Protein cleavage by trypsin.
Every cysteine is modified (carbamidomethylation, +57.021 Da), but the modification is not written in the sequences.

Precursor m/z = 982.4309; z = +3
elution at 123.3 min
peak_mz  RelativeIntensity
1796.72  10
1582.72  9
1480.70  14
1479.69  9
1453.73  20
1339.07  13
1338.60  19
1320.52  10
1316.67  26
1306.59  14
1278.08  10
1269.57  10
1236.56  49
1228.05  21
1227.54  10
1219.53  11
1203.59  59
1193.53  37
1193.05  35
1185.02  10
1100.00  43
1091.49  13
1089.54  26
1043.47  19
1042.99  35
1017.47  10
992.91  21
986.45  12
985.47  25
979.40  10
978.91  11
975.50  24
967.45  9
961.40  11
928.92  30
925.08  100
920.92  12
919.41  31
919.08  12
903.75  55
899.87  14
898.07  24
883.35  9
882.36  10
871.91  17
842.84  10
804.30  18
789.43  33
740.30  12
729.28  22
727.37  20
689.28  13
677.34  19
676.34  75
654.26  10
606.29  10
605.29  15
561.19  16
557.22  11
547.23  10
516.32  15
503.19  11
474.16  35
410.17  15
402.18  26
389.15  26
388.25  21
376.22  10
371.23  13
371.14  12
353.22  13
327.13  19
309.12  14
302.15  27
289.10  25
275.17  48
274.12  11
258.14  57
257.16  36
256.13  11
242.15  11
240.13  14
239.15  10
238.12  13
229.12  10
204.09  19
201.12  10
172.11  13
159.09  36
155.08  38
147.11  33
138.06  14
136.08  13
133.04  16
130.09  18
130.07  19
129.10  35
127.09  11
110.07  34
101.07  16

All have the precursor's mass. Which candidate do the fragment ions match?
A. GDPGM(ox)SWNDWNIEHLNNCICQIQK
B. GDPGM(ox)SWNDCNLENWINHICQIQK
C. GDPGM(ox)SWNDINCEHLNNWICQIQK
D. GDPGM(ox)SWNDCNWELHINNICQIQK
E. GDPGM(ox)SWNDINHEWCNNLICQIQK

The answer is C, GDPGM(ox)SWNDINCEHLNNWICQIQK. The number of matched b and y ions is 15 for A, 17 for B, 23 for C, 15 for D and 17 for E.

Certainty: 98%
Peaks accounted for: 925.08 = y22+++ | 676.34 = y5+ | 1203.59 = y9+ | 258.14 = y2-NH3+ | 1236.56 = y19++ | 275.17 = y2+ | 1100.00 = y17++ | 155.08 = int(PG) | 257.16 = y2-H2O+ | 159.09 = W immonium | 1042.99 = y16++ | 129.10 = y1-H2O+ | 1193.05 = y18++ | 474.16 = b5+ | 110.07 = H immonium | 789.43 = y6+ | 147.11 = y1+ | 928.92 = y14++ | 402.18 = int(ICQ) | 1089.54 = y8+ | 1316.67 = y10+ | 389.15 = int(PGM(ox)S) | 289.10 = int(CQ) | 985.47 = y15++ | 975.50 = y7+ | 729.28 = b7-H2O+ | 388.25 = y3+ | 1228.05 = y19-NH3++ | 1453.73 = y11+ | 727.37 = y11++ | 327.13 = b4+ | 1338.60 = y21++ | 130.09 = y1-NH3+ | 871.91 = y13++ | 133.04 = C(cam) immonium | 101.07 = Q immonium | 561.19 = b6+ | 410.17 = b5-CH4SO+ | 516.32 = y4+ | 1306.59 = y21-CH4SO++ | 309.12 = b4-H2O+ | 1091.49 = y17-NH3++ | 371.23 = y3-NH3+ | 689.28 = int(PGM(ox)SWN) | 503.19 = int(SWND) | 274.12 = int(SW) | 242.15 = int(QI) | 127.09 = int(PG-CO) | 229.12 = int(DI) | 1227.54 = y19-H2O++ | 201.12 = int(DI-CO)